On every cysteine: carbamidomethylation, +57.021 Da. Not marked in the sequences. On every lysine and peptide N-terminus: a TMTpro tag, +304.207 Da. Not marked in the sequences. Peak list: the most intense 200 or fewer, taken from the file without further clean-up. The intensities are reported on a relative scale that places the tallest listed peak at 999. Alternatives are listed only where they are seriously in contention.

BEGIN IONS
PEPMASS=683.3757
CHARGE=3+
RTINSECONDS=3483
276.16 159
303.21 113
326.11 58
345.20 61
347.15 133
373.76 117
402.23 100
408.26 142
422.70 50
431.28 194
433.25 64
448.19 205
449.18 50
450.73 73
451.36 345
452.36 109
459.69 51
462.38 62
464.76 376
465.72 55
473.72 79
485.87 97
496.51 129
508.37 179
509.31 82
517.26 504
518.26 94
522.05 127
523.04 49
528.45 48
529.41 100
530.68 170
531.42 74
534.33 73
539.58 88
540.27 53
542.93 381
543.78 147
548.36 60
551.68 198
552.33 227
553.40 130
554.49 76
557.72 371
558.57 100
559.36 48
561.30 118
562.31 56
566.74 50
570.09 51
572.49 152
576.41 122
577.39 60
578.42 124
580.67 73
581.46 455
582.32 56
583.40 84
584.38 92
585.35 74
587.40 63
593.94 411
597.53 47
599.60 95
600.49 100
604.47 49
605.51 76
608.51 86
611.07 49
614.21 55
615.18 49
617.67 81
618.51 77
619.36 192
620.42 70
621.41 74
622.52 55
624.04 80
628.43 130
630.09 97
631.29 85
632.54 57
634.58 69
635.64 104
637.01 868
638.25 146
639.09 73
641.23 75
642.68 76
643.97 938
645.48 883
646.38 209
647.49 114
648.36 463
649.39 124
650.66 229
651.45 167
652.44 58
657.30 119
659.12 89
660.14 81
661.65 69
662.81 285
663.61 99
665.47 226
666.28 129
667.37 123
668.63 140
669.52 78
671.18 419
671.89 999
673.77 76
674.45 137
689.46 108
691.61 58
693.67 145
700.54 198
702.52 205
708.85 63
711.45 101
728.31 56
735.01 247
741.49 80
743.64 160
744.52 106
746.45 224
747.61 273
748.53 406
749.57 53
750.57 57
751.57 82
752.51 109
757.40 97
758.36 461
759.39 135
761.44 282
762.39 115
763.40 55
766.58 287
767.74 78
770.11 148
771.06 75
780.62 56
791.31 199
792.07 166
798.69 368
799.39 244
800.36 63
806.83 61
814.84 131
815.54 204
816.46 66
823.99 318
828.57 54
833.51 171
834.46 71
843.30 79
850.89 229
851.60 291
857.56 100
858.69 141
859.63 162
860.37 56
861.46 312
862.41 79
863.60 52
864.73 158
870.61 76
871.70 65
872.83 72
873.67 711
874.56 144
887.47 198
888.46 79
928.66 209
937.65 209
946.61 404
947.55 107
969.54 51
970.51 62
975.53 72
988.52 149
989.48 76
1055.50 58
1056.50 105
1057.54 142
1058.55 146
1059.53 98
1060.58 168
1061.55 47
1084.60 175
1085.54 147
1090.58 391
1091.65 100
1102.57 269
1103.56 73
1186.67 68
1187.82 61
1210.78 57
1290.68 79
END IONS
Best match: R[+0.9840]NLGSINTELQDVQR [highly likely, 95%]
Molecular formula: C79[13C]7H147N25[15N]2O30
Precursor mass error: +3.4 ppm
Intensity explained: 27%
Source protein: Vesicle-trafficking protein SEC22b (SEC22B, O75396)
Organism: Homo sapiens
Order not fixed by the main ion series: none
Annotation:
- 303.21: y(2)+
- 402.23: y(3)+
- 462.38: b(1)+
- 517.26: y(4)+
- 518.26: y(4)+ M+1
- 548.36: a(2)+
- 576.41: b(2)+
- 577.39: b(2)+ M+1
- 581.46: b(8)++
- 608.51: y(10)++
- 637.01: b(9)-H2O++
- 645.48: y(5)+
- 646.38: y(5)+ M+1
- 689.46: b(3)+
- 702.52: b(10)++
- 746.45: b(4)+
- 758.36: y(6)+
- 759.39: y(6)+ M+1
- 766.58: b(11)++
- 823.99: b(12)++
- 833.51: b(5)+
- 834.46: b(5)+ M+1
- 873.67: b(13)++
- 887.47: y(7)+
- 888.46: y(7)+ M+1
- 928.66: b(6)-H2O+ or b(14)-H2O++
- 937.65: b(14)++
- 946.61: b(6)+
- 947.55: b(6)+ M+1
- 988.52: y(8)+
- 989.48: y(8)+ M+1
- 1060.58: b(7)+
- 1061.55: b(7)+ M+1
- 1102.57: y(9)+
- 1103.56: y(9)+ M+1
- 1290.68: b(9)+

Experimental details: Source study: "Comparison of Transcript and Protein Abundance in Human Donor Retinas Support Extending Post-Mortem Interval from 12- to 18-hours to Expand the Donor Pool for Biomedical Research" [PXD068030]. organism=Homo sapiens. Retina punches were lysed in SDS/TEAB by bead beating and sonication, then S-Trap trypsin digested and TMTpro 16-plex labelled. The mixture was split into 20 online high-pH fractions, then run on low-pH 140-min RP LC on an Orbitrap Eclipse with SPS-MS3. Enzyme: trypsin. Spectra were recorded on Orbitrap Eclipse using CID fragmentation. Fragment tolerance: 0.5 m/z.